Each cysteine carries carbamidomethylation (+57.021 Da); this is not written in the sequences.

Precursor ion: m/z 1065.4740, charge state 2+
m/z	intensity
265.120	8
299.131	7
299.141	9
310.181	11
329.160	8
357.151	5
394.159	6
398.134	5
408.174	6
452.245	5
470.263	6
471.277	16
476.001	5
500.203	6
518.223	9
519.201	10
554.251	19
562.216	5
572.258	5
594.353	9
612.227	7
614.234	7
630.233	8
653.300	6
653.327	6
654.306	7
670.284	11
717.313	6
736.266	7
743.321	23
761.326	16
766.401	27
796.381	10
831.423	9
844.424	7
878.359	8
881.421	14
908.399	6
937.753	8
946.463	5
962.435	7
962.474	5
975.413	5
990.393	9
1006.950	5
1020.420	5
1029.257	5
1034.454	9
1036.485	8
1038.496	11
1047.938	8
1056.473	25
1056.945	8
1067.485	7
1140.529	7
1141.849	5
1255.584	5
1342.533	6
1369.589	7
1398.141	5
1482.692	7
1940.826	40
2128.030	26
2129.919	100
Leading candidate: TSQNSELN[+0.9840]NMQDLVEDYK selected as M+1 [40%]; or TSQN[+0.9840]SELNN[+0.9840]MQDLVEDYK [35%]; or TSQN[+0.9840]SELN[+0.9840]NMQDLVEDYK [10%]
Measured neutral mass: 2128.933 Da (M+1 peak)
Ion assignments for the leading candidate:
265.120	8	unassigned
299.131	7	b3-H2O
299.141	9	unassigned
310.181	11	y2
329.160	8	unassigned
357.151	5	unassigned
394.159	6	unassigned
398.134	5	unassigned
408.174	6	y3-NH3
452.245	5	unassigned
470.263	6	unassigned
471.277	16	unassigned
476.001	5	unassigned
500.203	6	b5-H2O
518.223	9	b5
519.201	10	unassigned
554.251	19	y4
562.216	5	unassigned
572.258	5	unassigned
594.353	9	unassigned
612.227	7	unassigned
614.234	7	unassigned
630.233	8	b6-NH3
653.300	6	unassigned
653.327	6	y5
654.306	7	unassigned
670.284	11	unassigned
717.313	6	unassigned
736.266	7	unassigned
743.321	23	b7-NH3
761.326	16	unassigned
766.401	27	y6
796.381	10	unassigned
831.423	9	unassigned
844.424	7	unassigned
878.359	8	unassigned
881.421	14	y7
908.399	6	unassigned
937.753	8	unassigned
946.463	5	unassigned
962.435	7	y16-NH3++
962.474	5	unassigned
975.413	5	unassigned
990.393	9	unassigned
1006.950	5	unassigned
1020.420	5	unassigned
1029.257	5	unassigned
1034.454	9	unassigned
1036.485	8	unassigned
1038.496	11	unassigned
1047.938	8	unassigned
1056.473	25	prec-NH3++
1056.945	8	unassigned
1067.485	7	unassigned
1140.529	7	y9
1141.849	5	unassigned
1255.584	5	unassigned
1342.533	6	unassigned
1369.589	7	y11
1398.141	5	unassigned
1482.692	7	y12
1940.826	40	y16
2128.030	26	unassigned
2129.919	100	unassigned

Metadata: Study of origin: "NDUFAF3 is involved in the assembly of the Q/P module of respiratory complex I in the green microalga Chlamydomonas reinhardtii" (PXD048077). The sample was taken from Chlamydomonas reinhardtii. Sample details: material: purified mitochondria; extract: immunoprecipitation eluate. Protease used: trypsin. The measurements were made on Q Exactive.